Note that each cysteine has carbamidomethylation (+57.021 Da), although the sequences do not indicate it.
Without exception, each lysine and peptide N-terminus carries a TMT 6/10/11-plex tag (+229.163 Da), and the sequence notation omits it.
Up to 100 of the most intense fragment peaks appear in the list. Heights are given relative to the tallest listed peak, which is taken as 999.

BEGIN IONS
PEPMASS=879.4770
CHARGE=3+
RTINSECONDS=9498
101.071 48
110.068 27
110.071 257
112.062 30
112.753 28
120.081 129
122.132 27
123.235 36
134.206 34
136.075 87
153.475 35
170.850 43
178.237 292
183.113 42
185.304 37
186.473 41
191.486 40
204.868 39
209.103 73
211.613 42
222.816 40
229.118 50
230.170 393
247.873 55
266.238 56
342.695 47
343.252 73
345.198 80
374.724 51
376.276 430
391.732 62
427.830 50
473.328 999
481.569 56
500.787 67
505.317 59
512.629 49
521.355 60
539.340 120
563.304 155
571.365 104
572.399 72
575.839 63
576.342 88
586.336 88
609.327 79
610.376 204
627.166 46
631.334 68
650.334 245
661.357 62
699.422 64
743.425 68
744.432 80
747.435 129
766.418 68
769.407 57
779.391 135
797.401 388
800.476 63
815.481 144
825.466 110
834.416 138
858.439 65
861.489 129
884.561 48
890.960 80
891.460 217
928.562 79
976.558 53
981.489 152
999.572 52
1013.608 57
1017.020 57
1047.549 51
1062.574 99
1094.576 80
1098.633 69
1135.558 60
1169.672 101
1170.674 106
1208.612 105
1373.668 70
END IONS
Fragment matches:
376.28: y1
473.33: y2
572.40: y3
815.48: y5
928.56: y6
345.20: b1
563.30: b3
650.33: b4
797.40: b5
981.49: b7
1094.58: b8
1208.61: b9
779.39: b5-H2O
769.41: a5
101.07: Imm-Q
120.08: Imm-F
230.17: cleaved tag
Candidates, best first:
1. DFASFPSINLQQMLNEVPK (0.99)
Mods: only the fixed ones; Chemical formula: C114[13C]8H192N26[15N]2O34S; Precursor error: +0.2 ppm; Matched intensity: 43%; Bonds covered: 12 of 18; Precursor neutral mass: 2635.409 Da

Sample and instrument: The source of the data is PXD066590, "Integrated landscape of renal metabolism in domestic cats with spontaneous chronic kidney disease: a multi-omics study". The sample analysed here came from Felis catus. Recorded for this sample: material: kidney medulla. The digesting enzyme was trypsin. Instrument: Orbitrap Fusion Lumos.